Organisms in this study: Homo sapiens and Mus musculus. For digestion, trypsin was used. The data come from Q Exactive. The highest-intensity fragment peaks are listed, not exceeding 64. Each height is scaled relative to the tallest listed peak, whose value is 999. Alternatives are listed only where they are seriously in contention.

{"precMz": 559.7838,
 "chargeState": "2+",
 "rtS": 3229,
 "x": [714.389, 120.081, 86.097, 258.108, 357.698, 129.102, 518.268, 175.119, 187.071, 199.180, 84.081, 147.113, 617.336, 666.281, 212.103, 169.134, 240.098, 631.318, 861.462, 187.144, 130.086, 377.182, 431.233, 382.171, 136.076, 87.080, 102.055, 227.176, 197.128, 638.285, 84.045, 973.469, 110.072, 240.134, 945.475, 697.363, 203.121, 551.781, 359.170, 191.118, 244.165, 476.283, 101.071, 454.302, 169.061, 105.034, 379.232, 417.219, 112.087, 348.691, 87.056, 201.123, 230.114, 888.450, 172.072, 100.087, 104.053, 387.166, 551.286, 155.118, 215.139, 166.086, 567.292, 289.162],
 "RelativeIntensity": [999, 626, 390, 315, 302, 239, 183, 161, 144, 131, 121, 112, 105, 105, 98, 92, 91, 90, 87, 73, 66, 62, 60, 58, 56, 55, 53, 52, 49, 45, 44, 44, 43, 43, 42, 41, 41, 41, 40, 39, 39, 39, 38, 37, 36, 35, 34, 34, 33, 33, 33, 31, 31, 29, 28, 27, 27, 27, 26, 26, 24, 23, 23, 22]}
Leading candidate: EGAFPVTQNR
Est. probability: 99%
PTMs: none
Monoisotopic mass: 1117.5516 Da
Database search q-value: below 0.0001
Ions assigned: 84.045: immonium E-H2O, 87.056: immonium N, 101.071: immonium Q, 102.055: a1, 112.087: immonium R-NH3, 120.081: immonium F, 169.061: b2-H2O, 169.134: int(PV-CO), 175.119: y1, 187.071: b2, 197.128: int(PV), 201.123: int(VT), 230.114: a3, 240.098: b3-H2O, 258.108: b3, 289.162: y2, 348.691: y6-H2O++, 357.698: y6++, 387.166: b4-H2O, 417.219: y3, 431.233: y7++, 518.268: y4, 617.336: y5, 697.363: y6-NH3, 714.389: y6, 861.462: y7